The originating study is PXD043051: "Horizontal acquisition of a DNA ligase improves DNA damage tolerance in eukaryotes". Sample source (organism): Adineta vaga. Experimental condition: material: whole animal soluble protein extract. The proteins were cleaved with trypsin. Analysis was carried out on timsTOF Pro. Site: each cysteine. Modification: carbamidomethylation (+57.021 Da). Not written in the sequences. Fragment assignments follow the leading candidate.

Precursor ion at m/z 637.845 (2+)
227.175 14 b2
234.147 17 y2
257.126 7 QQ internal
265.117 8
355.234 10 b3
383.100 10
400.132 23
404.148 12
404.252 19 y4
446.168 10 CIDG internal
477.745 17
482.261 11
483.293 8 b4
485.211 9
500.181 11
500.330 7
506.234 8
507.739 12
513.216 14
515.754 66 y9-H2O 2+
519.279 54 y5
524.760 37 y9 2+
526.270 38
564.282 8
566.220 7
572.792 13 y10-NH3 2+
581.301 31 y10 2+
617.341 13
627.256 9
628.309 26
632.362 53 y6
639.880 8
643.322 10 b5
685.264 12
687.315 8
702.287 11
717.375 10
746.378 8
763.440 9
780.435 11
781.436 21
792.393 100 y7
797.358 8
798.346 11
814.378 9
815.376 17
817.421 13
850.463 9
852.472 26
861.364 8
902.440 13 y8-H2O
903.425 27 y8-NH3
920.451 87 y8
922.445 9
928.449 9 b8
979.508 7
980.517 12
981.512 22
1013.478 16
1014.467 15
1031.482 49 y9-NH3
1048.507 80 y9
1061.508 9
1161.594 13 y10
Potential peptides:
  IIQQCIDGISK (confidence 99%)
Bonds covered: 9 of 10 | Residues whose order the peaks leave open: S10-K11